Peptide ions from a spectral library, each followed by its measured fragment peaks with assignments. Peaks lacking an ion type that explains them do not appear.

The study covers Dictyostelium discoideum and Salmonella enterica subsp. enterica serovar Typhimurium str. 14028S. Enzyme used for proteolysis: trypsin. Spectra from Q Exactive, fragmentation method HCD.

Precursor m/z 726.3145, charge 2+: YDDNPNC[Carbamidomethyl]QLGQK
```
mz:129.102 abundance:0.13 annotation:y1-H2O
mz:130.086 abundance:0.05 annotation:y1-NH3
mz:136.075 abundance:1.00 annotation:Y immonium
mz:147.112 abundance:0.19 annotation:y1
mz:186.087 abundance:0.03 annotation:internal GQ
mz:202.081 abundance:0.02 annotation:internal DN-CO
mz:212.103 abundance:0.10 annotation:internal NP
mz:230.077 abundance:0.08 annotation:internal DN
mz:231.060 abundance:0.03 annotation:internal DD
mz:251.102 abundance:0.19 annotation:a2
mz:258.143 abundance:0.03 annotation:y2-NH3
mz:275.169 abundance:0.03 annotation:y2
mz:279.097 abundance:0.26 annotation:b2
mz:332.192 abundance:0.44 annotation:y3
mz:345.105 abundance:0.05 annotation:internal DDN
mz:372.131 abundance:0.03 annotation:internal PNC[Carbamidomethyl]
mz:376.112 abundance:0.04 annotation:b3-H2O
mz:394.123 abundance:0.24 annotation:b3
mz:445.276 abundance:0.21 annotation:y4
mz:464.220 abundance:0.09 annotation:y8-NH3^2+
mz:472.733 abundance:0.38 annotation:y8^2+
mz:480.169 abundance:0.04 annotation:a4
mz:491.139 abundance:0.04 annotation:b4-NH3
mz:500.189 abundance:0.10 annotation:internal PNC[Carbamidomethyl]Q
mz:508.169 abundance:0.10 annotation:b4
mz:573.334 abundance:0.04 annotation:y5
mz:613.270 abundance:0.04 annotation:internal PNC[Carbamidomethyl]QL
mz:719.254 abundance:0.03 annotation:b6
mz:733.363 abundance:0.25 annotation:y6
mz:847.400 abundance:0.13 annotation:y7
mz:944.460 abundance:0.94 annotation:y8
mz:1058.491 abundance:0.05 annotation:y9
mz:1173.533 abundance:0.07 annotation:y10
```
Conf.: 99%

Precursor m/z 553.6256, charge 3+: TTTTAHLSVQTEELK
```
mz:101.072 abundance:0.15 annotation:Q immonium
mz:102.055 abundance:0.14 annotation:E immonium
mz:110.072 abundance:0.38 annotation:H immonium
mz:129.102 abundance:0.47 annotation:y1-H2O
mz:130.086 abundance:1.00 annotation:y1-NH3
mz:147.113 abundance:0.41 annotation:y1
mz:173.129 abundance:0.16 annotation:internal LS-CO
mz:175.107 abundance:0.70 annotation:a2
mz:185.092 abundance:0.24 annotation:b2-H2O
mz:201.123 abundance:0.16 annotation:internal LS
mz:203.103 abundance:0.48 annotation:b2
mz:215.139 abundance:0.30 annotation:internal EL-CO
mz:223.157 abundance:0.09 annotation:internal HL-CO
mz:243.135 abundance:0.09 annotation:internal EL
mz:251.150 abundance:0.14 annotation:internal HL
mz:260.197 abundance:0.30 annotation:y2
mz:411.201 abundance:0.14 annotation:internal TTAH
mz:592.325 abundance:0.27 annotation:y10^2+
mz:619.331 abundance:0.27 annotation:y5
mz:678.362 abundance:0.08 annotation:y12^2+
mz:719.883 abundance:0.08 annotation:y13-H2O^2+
mz:728.889 abundance:0.36 annotation:y13^2+
mz:730.372 abundance:0.11 annotation:y6-NH3
mz:747.387 abundance:0.16 annotation:y6
mz:779.420 abundance:0.09 annotation:y14^2+
mz:846.455 abundance:0.13 annotation:y7
mz:933.490 abundance:0.48 annotation:y8
mz:1046.581 abundance:0.23 annotation:y9
```
Conf.: 99%

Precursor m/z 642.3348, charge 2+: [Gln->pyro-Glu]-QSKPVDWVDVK
```
mz:101.070 abundance:0.02 annotation:Q immonium
mz:129.102 abundance:1.00 annotation:y1-H2O
mz:130.086 abundance:0.09 annotation:y1-NH3
mz:147.112 abundance:0.18 annotation:y1
mz:246.181 abundance:0.19 annotation:y2
mz:361.205 abundance:0.04 annotation:y3
mz:638.311 abundance:0.07 annotation:b6
mz:646.355 abundance:0.03 annotation:y5
mz:761.371 abundance:0.05 annotation:y6
mz:957.501 abundance:0.11 annotation:y8
mz:1038.474 abundance:0.06 annotation:b9
```
Conf.: 99%